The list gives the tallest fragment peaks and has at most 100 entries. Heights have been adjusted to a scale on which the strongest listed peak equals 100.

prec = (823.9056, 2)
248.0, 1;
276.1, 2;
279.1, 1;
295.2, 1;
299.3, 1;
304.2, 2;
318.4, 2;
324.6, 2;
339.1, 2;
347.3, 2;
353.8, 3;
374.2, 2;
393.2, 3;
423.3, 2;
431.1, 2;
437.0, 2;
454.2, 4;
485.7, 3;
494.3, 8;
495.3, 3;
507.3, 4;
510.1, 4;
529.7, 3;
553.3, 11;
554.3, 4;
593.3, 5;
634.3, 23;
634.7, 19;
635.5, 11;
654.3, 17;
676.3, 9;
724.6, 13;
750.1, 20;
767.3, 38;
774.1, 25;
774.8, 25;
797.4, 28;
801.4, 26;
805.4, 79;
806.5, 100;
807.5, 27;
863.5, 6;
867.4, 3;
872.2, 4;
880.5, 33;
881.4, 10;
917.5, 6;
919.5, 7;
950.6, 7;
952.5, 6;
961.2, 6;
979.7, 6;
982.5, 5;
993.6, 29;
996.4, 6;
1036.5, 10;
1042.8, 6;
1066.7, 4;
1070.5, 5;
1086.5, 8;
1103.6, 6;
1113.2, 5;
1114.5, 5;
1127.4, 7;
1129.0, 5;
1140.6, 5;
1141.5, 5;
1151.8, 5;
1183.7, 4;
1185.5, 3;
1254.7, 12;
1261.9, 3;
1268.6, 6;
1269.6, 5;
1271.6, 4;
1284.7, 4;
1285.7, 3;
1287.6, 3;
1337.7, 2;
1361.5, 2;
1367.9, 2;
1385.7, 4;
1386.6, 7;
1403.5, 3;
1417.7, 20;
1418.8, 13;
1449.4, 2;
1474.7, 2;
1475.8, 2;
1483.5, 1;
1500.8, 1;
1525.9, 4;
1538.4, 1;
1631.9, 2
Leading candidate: TQYNFIIDASAFEK - 99%
Modifications: none
Chemical formula: C76H111N17O24
Calculated monoisotopic mass: 1645.7988 Da
Error: -1.3 ppm
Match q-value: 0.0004
Protein: Nonsense-mediated decay protein 4 (NMD4, Q12129)
Residues: 2-15
Order not fixed by the main ion series: T1-Q2, I7-S10
Identified fragments:
- y2, 276.1
- y3, 423.3
- y4, 494.3
- y8, 880.5
- y9, 993.6
- y10, 1140.6
- y11, 1254.7
- y12, 1417.7
- b3, 393.2
- b4, 507.3
- b5, 654.3
- b13, 1500.8
- y6-H2O, 634.3
- y7 or b6, 767.3
- y4 iso1, 495.3
- y8 iso1, 881.4
- y12 iso1, 1418.8

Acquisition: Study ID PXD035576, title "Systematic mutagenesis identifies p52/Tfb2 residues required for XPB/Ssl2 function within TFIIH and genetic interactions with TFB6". The material is from Saccharomyces cerevisiae. Proteins were digested with trypsin. Analysis was carried out on Orbitrap Eclipse. The fragment scans are low resolution (about ±0.5 m/z).